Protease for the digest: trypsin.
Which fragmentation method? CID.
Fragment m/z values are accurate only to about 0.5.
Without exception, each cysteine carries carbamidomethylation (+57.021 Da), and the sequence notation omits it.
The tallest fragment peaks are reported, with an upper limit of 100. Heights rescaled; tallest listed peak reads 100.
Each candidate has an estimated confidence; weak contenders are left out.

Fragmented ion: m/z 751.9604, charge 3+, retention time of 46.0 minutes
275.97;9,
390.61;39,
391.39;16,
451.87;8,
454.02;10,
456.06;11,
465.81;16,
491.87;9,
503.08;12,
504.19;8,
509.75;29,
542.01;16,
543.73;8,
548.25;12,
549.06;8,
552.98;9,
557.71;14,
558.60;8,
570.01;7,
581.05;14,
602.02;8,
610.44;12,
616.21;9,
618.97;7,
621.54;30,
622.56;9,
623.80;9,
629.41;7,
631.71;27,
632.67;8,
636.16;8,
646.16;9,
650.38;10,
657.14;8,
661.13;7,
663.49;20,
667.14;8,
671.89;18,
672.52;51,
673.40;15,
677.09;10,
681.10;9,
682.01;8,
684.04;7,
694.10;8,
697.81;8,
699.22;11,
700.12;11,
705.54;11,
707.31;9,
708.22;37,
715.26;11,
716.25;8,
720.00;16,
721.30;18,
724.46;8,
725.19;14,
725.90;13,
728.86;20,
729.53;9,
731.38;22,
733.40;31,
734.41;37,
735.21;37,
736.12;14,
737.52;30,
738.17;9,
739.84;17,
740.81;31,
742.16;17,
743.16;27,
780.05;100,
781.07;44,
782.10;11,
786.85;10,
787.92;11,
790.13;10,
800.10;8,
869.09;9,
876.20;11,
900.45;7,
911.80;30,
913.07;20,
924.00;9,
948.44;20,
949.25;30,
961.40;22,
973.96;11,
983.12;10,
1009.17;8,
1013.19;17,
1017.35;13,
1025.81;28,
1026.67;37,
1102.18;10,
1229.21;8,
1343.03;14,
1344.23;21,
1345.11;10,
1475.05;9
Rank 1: M(+15.99)YGGGAGAGMNMGGDMPGGDYSGK
How sure: 0.90
Close rivals: none close
Chemical formula: C90H136N26O34S4
Mass error: -0.1 ppm
Bond coverage: 4 of 23
Matched peaks: 1026.67 = y10 | 610.44 = b7 | 672.52 = b15++ | 738.17 = b16++ | 663.49 = b8-H2O or b15-H2O++